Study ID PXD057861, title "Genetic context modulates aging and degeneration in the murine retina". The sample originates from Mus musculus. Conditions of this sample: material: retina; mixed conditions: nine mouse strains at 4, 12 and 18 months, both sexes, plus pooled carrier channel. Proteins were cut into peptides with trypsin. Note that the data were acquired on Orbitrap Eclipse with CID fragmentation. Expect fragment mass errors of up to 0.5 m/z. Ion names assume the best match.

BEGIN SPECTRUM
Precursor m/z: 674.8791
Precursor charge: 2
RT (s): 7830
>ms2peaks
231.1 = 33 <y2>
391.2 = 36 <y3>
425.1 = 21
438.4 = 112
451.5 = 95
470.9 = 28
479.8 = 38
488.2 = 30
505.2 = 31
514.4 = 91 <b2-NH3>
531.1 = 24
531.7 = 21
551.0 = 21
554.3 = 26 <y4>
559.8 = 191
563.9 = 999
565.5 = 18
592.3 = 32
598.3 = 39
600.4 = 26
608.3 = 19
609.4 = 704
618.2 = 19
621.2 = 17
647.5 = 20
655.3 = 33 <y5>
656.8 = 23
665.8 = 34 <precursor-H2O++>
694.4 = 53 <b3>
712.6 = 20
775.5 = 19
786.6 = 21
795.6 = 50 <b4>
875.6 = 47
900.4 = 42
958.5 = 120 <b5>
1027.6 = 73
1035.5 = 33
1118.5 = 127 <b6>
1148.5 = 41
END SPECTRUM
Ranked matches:
1. [TMTpro]-LLYTYC[Carbamidomethyl]VI	very likely, 90%
Matched intensity: 18%
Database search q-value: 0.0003
Taxon: Mus musculus
Precursor neutral mass: 1347.744 Da
Residues the ladder does not order: L1-Y3, V7-I8